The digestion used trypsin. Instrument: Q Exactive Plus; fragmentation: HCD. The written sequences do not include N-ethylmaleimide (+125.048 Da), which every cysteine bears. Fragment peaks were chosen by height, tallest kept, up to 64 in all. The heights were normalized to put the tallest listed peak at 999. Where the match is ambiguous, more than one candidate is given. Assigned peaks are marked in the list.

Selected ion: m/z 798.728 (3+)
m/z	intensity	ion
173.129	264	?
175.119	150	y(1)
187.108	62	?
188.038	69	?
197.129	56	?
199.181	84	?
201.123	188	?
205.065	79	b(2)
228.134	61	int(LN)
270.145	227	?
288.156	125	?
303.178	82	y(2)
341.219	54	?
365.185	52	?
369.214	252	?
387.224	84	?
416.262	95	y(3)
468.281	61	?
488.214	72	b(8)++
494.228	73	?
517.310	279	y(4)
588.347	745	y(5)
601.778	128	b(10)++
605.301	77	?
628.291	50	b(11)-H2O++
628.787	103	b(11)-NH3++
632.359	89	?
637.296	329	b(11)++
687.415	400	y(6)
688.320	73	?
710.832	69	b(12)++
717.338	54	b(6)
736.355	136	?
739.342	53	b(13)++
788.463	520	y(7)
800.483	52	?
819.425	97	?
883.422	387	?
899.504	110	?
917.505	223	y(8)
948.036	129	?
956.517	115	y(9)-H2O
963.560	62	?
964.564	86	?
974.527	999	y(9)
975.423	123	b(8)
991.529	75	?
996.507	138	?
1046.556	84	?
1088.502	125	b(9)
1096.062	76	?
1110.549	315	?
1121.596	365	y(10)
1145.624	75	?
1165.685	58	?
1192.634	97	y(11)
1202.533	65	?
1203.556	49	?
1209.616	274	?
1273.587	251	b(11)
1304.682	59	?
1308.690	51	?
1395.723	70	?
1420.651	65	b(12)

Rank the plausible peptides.
GM(ox)QDLREELNAFGETVATLQR
Est. probability: 99%
Further peaks fit a co-eluting peptide: SLSVVNIFLEEM(ox)AK [z=2] - b(2) (201.123); b(3) (288.156); y(3) (365.185); b(4) (387.224); y(4) (494.228); y(6) (736.355); y(7) (883.422); y(8) (996.507); y(9) (1110.549); y(10) (1209.616); y(11) (1308.690); y(12) (1395.723)